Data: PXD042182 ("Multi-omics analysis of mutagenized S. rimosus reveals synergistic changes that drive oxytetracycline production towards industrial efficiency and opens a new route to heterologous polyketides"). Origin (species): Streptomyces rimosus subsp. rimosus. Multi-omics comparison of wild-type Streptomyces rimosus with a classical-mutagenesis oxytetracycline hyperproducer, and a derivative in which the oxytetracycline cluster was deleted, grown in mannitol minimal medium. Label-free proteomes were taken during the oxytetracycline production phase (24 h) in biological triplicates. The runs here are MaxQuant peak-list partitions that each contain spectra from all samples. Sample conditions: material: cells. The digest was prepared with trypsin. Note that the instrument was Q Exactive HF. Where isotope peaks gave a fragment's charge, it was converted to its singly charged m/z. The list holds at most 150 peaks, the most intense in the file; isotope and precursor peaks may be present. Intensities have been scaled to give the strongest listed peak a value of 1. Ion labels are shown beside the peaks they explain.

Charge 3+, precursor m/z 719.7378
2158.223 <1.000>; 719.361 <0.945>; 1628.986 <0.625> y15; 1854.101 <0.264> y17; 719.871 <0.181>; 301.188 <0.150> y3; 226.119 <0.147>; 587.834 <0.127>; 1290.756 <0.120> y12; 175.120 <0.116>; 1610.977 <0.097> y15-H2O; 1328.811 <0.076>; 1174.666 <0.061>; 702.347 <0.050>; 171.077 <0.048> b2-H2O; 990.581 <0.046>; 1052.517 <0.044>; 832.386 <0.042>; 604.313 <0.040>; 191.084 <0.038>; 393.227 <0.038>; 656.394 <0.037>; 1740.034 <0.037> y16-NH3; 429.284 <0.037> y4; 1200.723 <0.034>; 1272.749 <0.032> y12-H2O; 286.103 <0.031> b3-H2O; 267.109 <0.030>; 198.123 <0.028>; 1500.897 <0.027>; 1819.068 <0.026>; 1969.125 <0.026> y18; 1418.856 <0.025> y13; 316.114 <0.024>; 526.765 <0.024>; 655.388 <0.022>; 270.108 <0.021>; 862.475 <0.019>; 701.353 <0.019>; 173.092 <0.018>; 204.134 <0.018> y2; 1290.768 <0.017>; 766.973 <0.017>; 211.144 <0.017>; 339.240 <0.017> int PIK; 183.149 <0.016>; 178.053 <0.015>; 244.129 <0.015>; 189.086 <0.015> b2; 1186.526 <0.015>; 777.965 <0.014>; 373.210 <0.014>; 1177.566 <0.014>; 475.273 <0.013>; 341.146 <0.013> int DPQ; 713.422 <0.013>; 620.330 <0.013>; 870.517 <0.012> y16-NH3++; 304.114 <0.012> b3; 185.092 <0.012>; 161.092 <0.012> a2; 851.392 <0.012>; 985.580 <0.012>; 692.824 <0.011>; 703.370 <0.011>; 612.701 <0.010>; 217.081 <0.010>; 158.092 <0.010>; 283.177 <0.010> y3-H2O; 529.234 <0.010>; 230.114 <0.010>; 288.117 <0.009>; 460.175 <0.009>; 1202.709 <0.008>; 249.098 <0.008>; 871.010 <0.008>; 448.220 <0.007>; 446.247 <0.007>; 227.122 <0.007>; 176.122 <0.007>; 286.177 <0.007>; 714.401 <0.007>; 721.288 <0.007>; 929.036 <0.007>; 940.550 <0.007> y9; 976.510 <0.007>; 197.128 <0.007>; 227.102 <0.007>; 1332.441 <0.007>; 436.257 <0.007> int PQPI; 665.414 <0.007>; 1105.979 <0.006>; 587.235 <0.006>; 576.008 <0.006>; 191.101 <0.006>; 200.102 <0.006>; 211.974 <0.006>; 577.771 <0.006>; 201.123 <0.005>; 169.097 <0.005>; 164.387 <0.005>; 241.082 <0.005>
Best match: STDPQPIKPPRPVVTDKPGK, fairly confident
Monoisotopic mass: 2156.1954 Da; Precursor error: -1.8 ppm; Matched intensity: 30%; Bonds covered: 9 of 19; From protein: D-alanyl-D-alanine carboxypeptidase DacF (dacF, A0ABY3Z4N3); Precursor neutral mass: 2156.192 Da